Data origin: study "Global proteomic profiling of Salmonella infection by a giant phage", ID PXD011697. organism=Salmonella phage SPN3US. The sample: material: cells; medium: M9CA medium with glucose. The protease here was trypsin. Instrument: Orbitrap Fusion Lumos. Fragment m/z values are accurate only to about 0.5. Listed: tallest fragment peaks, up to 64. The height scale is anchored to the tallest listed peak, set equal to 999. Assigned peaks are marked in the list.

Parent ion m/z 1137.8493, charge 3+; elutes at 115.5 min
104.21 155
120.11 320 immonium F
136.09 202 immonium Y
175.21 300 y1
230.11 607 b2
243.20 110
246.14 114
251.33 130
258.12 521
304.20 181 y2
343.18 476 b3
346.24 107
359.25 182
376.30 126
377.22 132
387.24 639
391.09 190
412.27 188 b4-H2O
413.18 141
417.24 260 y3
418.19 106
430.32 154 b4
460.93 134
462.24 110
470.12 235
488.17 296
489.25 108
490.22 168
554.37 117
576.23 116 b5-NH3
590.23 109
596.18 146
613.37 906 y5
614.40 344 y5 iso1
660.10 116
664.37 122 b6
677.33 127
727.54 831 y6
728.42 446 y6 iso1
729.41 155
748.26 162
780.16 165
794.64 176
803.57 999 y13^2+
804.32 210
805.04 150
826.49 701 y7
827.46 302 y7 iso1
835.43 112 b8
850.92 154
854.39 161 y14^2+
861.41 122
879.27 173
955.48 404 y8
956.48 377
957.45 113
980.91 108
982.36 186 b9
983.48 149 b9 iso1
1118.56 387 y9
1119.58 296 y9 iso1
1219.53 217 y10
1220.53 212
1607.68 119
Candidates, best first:
#1 NDLSYAGNFLNMMFSTPC(cam)ETYEVNPVLER | 99%
PTMs: carbamidomethylation on C18
Formula: C149H223N37O49S3
Monoisotopic mass: 3410.5257 Da
Mass error: +0.1 ppm
Matched intensity: 58%
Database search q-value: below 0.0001
Precursor neutral mass: 3410.526 Da
Residues the ladder does not order: N1-D2, Y5-A6, G7-N8, L10-S15, P17-E19, P25-V26